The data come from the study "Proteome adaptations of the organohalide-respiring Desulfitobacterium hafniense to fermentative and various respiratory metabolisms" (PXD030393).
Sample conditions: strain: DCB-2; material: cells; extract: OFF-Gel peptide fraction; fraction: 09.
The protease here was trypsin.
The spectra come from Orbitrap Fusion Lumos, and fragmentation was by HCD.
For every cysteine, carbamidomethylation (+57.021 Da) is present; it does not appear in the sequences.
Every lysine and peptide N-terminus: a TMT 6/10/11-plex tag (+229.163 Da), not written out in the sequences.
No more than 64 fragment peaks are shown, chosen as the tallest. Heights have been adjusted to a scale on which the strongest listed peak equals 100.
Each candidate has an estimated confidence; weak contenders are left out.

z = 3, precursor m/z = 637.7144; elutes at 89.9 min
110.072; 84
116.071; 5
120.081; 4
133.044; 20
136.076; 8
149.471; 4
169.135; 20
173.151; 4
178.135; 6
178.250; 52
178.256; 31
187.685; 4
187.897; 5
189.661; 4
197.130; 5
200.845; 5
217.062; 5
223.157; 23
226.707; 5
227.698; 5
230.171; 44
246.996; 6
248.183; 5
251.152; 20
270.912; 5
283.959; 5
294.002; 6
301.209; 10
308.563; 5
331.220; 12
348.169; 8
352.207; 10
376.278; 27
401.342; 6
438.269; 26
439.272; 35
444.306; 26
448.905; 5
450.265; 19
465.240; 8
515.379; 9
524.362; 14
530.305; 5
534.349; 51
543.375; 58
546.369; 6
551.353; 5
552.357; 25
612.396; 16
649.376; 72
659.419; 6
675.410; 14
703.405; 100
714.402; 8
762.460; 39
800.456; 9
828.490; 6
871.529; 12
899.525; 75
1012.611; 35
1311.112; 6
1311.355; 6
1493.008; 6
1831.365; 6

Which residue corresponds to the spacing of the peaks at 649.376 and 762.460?
Taking the difference yields 113.084, in agreement with leucine or isoleucine (L/I), residue mass 113.084.

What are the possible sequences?
TLVCPVIHIDGTK [confident, 99%]

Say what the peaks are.
110.072 = imm. H | 133.044 = imm. C(cam) | 169.135 = internal-PV-CO | 197.130 = internal-PV | 223.157 = internal-IH-CO | 230.171 = whole tag | 251.152 = internal-IH | 331.220 = b1 | 376.278 = y1 | 444.306 = b2 | 450.265 = y6++ | 515.379 = a3 | 534.349 = y3 | 543.375 = b3 | 649.376 = y4 | 675.410 = a4 | 703.405 = b4 | 762.460 = y5 | 800.456 = b5 | 871.529 = a6 | 899.525 = b6 | 1012.611 = b7

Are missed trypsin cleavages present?
No site was missed.

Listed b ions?
b1, b2, b3, b4, b5, b6 and b7.

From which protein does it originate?
Shikimate kinase (Dhaf_2525, B8FUD8), residues 145 to 157.

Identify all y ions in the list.
y1, y3, y4, y5 and y6.